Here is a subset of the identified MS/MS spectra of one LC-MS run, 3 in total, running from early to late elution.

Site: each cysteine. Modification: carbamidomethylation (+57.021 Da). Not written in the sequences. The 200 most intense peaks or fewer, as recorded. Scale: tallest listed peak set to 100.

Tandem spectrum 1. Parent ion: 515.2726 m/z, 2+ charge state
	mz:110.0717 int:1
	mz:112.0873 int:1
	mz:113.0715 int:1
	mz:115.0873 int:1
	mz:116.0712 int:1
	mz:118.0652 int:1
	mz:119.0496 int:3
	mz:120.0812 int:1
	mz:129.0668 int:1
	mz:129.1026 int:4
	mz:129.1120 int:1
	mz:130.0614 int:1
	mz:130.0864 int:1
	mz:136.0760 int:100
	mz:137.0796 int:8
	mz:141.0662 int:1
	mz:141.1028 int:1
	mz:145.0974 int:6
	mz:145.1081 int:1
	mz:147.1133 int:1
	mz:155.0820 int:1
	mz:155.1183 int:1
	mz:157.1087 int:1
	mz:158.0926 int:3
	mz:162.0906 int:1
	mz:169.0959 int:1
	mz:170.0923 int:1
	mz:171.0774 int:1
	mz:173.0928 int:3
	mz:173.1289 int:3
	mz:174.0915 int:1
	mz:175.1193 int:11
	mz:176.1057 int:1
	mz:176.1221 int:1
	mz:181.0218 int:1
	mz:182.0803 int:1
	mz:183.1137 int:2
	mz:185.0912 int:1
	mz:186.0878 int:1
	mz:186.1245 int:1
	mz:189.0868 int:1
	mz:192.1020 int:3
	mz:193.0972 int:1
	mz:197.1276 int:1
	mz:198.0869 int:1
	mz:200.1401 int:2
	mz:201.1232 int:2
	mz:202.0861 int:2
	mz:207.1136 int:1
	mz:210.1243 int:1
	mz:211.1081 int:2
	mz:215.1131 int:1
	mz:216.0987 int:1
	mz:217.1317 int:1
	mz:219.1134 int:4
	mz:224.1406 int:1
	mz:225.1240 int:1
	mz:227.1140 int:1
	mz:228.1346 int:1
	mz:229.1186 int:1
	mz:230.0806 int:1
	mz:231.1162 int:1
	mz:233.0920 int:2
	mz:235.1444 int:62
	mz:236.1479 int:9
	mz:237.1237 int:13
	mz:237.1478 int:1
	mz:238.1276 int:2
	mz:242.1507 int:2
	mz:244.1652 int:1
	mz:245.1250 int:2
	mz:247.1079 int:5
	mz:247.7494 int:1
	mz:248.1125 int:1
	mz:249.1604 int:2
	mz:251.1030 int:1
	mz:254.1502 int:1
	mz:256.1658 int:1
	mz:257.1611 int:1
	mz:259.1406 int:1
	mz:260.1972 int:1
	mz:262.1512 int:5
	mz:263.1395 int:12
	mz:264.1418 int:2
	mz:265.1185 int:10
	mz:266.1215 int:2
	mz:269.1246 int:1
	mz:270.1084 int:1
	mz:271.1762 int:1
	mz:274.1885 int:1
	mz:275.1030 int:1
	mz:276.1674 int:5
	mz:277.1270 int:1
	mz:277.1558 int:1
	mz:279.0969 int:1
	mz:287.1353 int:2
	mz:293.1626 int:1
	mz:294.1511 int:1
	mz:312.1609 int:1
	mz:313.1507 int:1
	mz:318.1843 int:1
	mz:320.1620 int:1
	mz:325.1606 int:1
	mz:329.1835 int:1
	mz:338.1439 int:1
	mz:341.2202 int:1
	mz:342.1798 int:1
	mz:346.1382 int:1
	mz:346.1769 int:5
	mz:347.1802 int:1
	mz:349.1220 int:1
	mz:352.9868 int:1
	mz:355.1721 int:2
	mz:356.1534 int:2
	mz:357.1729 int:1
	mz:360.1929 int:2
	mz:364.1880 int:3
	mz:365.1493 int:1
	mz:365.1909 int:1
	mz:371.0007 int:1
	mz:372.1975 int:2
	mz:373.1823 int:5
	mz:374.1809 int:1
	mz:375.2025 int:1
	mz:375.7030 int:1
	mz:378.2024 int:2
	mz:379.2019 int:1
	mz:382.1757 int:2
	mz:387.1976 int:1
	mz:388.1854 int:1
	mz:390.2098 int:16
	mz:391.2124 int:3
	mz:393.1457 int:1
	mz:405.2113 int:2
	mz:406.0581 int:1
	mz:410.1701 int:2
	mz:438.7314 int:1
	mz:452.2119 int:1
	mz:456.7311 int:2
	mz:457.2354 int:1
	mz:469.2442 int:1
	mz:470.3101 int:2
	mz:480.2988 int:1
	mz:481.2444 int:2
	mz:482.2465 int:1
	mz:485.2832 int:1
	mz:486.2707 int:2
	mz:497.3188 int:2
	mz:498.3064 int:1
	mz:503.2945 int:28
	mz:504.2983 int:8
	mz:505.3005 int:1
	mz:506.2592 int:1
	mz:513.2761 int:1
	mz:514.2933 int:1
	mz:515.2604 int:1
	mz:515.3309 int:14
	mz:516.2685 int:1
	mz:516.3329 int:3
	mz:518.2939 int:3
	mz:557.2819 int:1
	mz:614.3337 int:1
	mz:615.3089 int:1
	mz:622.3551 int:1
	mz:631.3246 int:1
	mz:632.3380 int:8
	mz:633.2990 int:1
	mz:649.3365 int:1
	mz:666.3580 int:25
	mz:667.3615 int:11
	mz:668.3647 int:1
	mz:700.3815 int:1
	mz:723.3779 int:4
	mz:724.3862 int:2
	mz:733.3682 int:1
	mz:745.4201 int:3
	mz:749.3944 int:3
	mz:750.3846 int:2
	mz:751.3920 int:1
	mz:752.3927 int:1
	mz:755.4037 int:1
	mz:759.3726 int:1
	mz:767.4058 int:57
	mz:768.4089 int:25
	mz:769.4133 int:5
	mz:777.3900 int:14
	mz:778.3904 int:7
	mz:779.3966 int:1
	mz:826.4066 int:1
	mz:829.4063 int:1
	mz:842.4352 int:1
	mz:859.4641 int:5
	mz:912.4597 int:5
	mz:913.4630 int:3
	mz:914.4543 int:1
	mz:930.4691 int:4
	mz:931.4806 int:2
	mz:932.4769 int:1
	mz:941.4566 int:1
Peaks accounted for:
ion	m/z
y1	175.1193
y2	262.1512
y3	390.2098
y4	503.2945
y5	666.3580
y6	767.4058
y7	930.4691
b2	263.1395
b3	364.1880
y1-H2O	157.1087
y1-NH3	158.0926
y3-H2O	372.1975
y3-NH3	373.1823
y4-H2O	485.2832
y4-NH3	486.2707
y5-NH3	649.3365
y6-H2O	749.3944
y6-H2O^2	375.2025
y7-H2O	912.4597
y7-H2O^2	456.7311
b3-H2O	346.1769
b6-H2O	750.3846
a2	235.1444
internal QS-H2O	198.0869
internal QS	216.0987
internal YT-CO	237.1237
internal IQ	242.1507
internal YT-H2O	247.1079
internal YI-CO	249.1604
internal YT	265.1185
internal YI	277.1558
internal IQS	329.1835
internal TYI-H2O	360.1929
internal TYI	378.2024
internal YIQ	405.2113
internal TYIQ	506.2592
imm(R-NH3)	112.0873
imm(R)	129.1120
imm(Y)	136.0760
imm(Y)+i	137.0796
y1+i	176.1221
a2+i	236.1479
internal YT-CO+i	238.1276
internal YT-H2O+i	248.1125
b2+i	264.1418
internal YT+i	266.1215
b3-H2O+i	347.1802
b3+i	365.1909
internal TYI+i	379.2019
y3+i	391.2124
y7-H2O^2+i	457.2354
y4+i	504.2983
y4+2i	505.3005
y5+i	667.3615
y5+2i	668.3647
b6-H2O+i	751.3920
b6-H2O+2i	752.3927
y6+i	768.4089
y6+2i	769.4133
y7-H2O+i	913.4630
y7+i	931.4806
y7+2i	932.4769
Best candidate: VYTYIQSR
How sure: very high
Bond coverage: 7 of 7

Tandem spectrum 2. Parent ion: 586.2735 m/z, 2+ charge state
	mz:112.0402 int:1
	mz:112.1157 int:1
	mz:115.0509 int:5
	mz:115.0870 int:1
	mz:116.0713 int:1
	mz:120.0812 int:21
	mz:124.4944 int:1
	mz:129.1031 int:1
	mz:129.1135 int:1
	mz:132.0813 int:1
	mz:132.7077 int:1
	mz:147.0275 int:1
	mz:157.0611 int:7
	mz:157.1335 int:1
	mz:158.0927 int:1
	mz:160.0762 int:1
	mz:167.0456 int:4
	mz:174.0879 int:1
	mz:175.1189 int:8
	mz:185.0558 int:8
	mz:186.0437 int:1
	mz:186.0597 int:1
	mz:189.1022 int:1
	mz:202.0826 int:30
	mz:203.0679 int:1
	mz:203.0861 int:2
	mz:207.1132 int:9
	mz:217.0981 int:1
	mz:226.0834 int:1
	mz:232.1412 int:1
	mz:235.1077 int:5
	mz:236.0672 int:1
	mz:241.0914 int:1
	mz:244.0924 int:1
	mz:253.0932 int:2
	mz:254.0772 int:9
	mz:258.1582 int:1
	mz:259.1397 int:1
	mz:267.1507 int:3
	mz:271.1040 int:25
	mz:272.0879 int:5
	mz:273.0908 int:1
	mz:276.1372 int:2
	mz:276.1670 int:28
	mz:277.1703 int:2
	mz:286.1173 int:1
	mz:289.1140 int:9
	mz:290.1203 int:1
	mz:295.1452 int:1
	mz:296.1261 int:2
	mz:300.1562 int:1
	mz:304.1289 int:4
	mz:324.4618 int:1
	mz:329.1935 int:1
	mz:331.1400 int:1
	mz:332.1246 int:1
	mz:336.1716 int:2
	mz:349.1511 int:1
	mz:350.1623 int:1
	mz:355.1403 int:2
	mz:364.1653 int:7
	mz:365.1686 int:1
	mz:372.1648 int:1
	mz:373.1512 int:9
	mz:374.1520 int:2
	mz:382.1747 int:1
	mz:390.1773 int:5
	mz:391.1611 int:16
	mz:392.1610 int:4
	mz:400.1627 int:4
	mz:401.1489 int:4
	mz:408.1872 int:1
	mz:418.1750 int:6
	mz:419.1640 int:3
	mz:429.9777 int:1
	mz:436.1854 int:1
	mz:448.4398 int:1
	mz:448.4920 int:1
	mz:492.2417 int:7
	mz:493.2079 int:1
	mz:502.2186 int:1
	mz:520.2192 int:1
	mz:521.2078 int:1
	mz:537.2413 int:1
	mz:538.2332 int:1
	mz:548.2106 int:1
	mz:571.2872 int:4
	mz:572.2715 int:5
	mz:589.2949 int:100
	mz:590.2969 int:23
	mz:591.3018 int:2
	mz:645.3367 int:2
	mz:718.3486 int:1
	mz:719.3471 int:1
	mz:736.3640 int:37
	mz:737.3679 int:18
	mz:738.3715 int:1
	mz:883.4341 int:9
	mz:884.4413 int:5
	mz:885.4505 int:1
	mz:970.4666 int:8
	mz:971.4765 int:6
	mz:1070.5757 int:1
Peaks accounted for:
ion	m/z
y1	175.1189
y2	276.1670
y4	492.2417
y5	589.2949
y6	736.3640
y7	883.4341
y8	970.4666
b2	202.0826
b3	289.1140
b4	436.1854
y1-NH3	158.0927
y2-H2O	258.1582
y2-NH3	259.1397
y5-H2O	571.2872
y5-NH3	572.2715
y6-H2O	718.3486
b2-NH3	185.0558
b3-H2O	271.1040
b3-NH3	272.0879
b4-H2O	418.1750
a2	174.0879
a4	408.1872
internal SF-CO	207.1132
internal SF-H2O	217.0981
internal SF	235.1077
internal FF-CO	267.1507
internal FF	295.1452
internal NSF-H2O	331.1400
internal NSF	349.1511
internal SFF-H2O	364.1653
internal SFF	382.1747
imm(F)	120.0812
imm(R)	129.1135
b2-NH3+i	186.0597
b2+i	203.0861
b3-NH3+i	273.0908
y2+i	277.1703
b3+i	290.1203
internal SFF-H2O+i	365.1686
y5+i	590.2969
y5+2i	591.3018
y6+i	737.3679
y6+2i	738.3715
y7+i	884.4413
y7+2i	885.4505
y8+i	971.4765
Best candidate: SNSFFPSETR
How sure: very high
Bond coverage: 7 of 9 | Source protein: Dual specificity tyrosine-phosphorylation-regulated kinase 4 (DYRK4, Q9NR20) | Organism: Homo sapiens

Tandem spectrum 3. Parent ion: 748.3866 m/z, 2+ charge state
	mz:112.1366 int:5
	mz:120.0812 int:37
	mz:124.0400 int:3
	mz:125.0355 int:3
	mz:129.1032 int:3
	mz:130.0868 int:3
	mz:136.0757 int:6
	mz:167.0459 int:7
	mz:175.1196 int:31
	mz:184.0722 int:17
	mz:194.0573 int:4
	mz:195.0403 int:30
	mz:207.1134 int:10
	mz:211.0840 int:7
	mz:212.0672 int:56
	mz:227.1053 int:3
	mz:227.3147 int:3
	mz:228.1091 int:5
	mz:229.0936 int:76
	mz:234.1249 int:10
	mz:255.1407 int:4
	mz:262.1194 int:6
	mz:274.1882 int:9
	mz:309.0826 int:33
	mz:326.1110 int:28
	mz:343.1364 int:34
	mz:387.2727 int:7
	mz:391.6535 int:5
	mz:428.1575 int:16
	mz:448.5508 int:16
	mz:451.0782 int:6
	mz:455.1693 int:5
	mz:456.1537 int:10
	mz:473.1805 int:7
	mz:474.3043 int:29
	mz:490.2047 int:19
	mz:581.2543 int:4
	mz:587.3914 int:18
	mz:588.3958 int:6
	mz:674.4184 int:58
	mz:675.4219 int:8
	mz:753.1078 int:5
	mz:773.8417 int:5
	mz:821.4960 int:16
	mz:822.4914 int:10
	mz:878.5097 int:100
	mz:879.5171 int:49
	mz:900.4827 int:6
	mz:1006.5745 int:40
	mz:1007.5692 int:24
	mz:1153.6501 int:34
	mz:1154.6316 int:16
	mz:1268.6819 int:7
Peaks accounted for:
ion	m/z
y1	175.1196
y2	274.1882
y3	387.2727
y4	474.3043
y5	587.3914
y6	674.4184
y7	821.4960
y8	878.5097
y9	1006.5745
y10	1153.6501
b2	229.0936
b3	343.1364
b4	490.2047
b2-H2O	211.0840
b2-NH3	212.0672
b3-NH3	326.1110
b4-NH3	473.1805
internal NF-CO	234.1249
internal NF	262.1194
imm(F)	120.0812
y5+i	588.3958
y6+i	675.4219
y8+i	879.5171
y9+i	1007.5692
Best candidate: NNNFQGFSLSIVR
How sure: very high
Bond coverage: 11 of 12 | Source protein: Dual specificity tyrosine-phosphorylation-regulated kinase 4 (DYRK4, Q9NR20) | Organism: Homo sapiens

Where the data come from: The sample is from Homo sapiens. The peptides result from digestion with trypsin. Spectra were acquired by HCD fragmentation.